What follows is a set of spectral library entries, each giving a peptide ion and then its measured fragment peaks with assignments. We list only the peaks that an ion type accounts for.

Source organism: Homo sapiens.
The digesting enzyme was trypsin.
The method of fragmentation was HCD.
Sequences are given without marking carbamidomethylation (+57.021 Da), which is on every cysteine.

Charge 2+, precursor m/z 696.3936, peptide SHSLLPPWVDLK
110.073, 26 = Imm-H
129.104, 22 = y1-H2O
147.114, 40 = y1
197.105, 59 = a2
207.090, 22 = b2-H2O
225.100, 847 = b2
260.199, 118 = y2
294.122, 98 = b3-H2O
312.133, 201 = b3
375.227, 51 = y3
397.224, 24 = a4
407.207, 149 = b4-H2O
425.218, 289 = b4
474.295, 23 = y4
480.264, 27 = int. PPWV
510.308, 107 = a5
520.293, 113 = b5-H2O
538.303, 817 = b5
595.294, 63 = int. PPWVD
652.873, 29 = y11 2+
687.388, 340 = parent-H2O 2+
708.376, 17 = int. PPWVDL
757.431, 46 = y6
836.468, 24 = y7-H2O
854.484, 999 = y7
967.570, 159 = y8
1017.553, 12 = b9
1080.656, 110 = y9
1132.584, 43 = b10
1167.688, 331 = y10
Reliability: 99%

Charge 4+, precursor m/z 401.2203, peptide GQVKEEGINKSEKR
143.118, 339 = int. GI-CO
169.061, 555 = b2-NH3
171.113, 149 = int. GI
175.119, 369 = y1
186.087, 539 = b2
187.071, 80 = int. EG
228.171, 130 = int. VK
243.145, 76 = int. NK
260.148, 143 = y4 2+
285.156, 90 = b3
303.214, 516 = y2
311.182, 87 = y8 3+
324.195, 155 = y5 2+
372.703, 152 = y6-NH3 2+
381.217, 637 = y6 2+
397.214, 90 = y10 3+
432.257, 189 = y3
437.759, 146 = y7 2+
439.909, 511 = y11 3+
466.270, 650 = y8 2+
472.932, 762 = y12 3+
519.289, 873 = y4
521.786, 261 = y9-H2O 2+
530.791, 335 = y9 2+
586.307, 444 = y10-H2O 2+
595.312, 999 = y10 2+
647.384, 251 = y5
654.309, 99 = b6-NH3
659.359, 408 = y11 2+
744.394, 110 = y6-NH3
761.427, 309 = y6
Reliability: 99%